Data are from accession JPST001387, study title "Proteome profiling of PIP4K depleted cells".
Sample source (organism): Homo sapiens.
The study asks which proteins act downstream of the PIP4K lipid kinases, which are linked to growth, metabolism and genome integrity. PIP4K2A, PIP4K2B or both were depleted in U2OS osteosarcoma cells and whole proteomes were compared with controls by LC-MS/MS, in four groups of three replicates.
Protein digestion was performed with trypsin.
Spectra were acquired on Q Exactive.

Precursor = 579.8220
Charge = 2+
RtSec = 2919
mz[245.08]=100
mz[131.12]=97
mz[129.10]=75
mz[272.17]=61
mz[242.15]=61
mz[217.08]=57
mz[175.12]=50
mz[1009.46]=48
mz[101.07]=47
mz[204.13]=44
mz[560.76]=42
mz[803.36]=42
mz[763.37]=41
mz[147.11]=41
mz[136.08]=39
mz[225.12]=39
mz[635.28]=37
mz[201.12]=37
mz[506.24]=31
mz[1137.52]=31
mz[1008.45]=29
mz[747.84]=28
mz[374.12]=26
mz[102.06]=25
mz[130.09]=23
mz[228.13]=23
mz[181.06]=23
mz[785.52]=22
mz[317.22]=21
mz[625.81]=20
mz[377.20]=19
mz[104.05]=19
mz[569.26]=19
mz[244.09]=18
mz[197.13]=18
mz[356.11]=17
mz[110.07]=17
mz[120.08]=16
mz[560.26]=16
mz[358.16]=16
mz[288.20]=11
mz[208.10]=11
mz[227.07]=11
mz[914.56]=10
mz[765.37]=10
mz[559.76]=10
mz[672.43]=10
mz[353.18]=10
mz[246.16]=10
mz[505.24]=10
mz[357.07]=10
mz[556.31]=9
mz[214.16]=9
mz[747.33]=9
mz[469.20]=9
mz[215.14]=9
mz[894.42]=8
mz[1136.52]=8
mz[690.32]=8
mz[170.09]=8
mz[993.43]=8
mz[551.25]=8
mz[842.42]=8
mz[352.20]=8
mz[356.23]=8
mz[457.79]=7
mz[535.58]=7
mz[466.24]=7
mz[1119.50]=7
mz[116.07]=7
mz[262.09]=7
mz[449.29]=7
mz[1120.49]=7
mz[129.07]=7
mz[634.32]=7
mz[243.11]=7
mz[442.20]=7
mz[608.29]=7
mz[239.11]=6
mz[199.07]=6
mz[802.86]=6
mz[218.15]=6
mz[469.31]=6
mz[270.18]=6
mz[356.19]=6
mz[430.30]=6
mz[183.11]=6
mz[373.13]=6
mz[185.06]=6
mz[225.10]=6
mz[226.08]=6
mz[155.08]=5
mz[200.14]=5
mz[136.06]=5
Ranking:
- DEELNKLLGK: near certain, 99%
Modifications: none; Elemental formula: C50H87N13O18; Calculated monoisotopic mass: 1157.6292 Da; Explained intensity: 28%; Bond coverage: 7 of 9; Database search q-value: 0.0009; Precursor neutral mass: 1157.629 Da; Peptide ends: one end was not made by the enzyme; Order not fixed by the main ion series: D1-E2, N5-K6
Explained peaks: 102.06 [Imm-E], 129.10 [y_1-H2O], 130.09 [y_1-NH3], 147.11 [y_1], 204.13 [y_2], 217.08 [a_2], 227.07 [b_2-H2O], 245.08 [b_2], 317.22 [y_3], 356.11 [b_3-H2O], 356.23 [internal-LNK], 374.12 [b_3], 430.30 [y_4], 457.79 [y_8^2], 469.20 [b_4-H2O], 469.31 [internal-LNKL], 672.43 [y_6], 785.52 [y_7], 842.42 [b_7], 914.56 [y_8]